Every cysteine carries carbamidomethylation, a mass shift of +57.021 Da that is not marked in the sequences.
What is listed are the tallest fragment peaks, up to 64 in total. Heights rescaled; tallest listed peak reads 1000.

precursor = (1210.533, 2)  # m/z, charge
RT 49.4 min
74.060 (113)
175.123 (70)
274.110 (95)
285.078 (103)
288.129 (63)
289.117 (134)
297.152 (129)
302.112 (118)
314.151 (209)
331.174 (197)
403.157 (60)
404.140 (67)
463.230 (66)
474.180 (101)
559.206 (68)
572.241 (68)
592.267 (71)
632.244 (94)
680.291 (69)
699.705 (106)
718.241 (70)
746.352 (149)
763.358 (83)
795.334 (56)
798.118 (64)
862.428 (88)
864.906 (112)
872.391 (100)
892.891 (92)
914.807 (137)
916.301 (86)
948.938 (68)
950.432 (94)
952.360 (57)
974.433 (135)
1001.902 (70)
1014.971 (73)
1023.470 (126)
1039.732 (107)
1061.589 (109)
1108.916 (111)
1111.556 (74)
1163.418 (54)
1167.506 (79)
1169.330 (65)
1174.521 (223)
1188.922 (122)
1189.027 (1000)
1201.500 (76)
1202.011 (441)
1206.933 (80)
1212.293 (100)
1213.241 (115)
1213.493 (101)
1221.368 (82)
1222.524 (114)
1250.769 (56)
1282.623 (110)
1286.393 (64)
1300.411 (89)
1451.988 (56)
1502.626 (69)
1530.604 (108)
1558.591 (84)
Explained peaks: 463.230 y4, 592.267 y5 +E, 763.358 y6 +K[+43.0058], 862.428 y7 +V, 1282.623 y10 +KEY, 288.129 b2 +TW, 403.157 b3 +D, 952.360 b8, 1558.591 b13, 872.391 y14-NH3++, 74.060 a1, 1201.500 prec-H2O++, 1202.011 prec-NH3++
Putative IDs: {"TWDAADYEGEKEYVK[+43.0058]ESNSR": 0.40}

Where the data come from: Organism of origin: Haloferax mediterranei ATCC 33500. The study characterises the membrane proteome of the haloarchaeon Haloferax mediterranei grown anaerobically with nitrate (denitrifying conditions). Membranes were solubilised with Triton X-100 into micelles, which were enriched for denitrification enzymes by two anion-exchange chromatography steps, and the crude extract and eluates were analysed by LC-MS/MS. The sample: strain: R-4 (ATCC 33500); material: membrane fraction (detergent micelles); genotype: wild type; treatment: anaerobic with 50 mM nitrate (denitrifying); time: 6 days anaerobic incubation; medium: 20% salt water with 0.5% yeast extract; extract: Triton X-100 solubilised membrane proteins; method: reversed-phase peptide LC, positive ESI QTOF, Auto MS/MS. Proteolytic enzyme: trypsin. Fragment ions were generated by CID.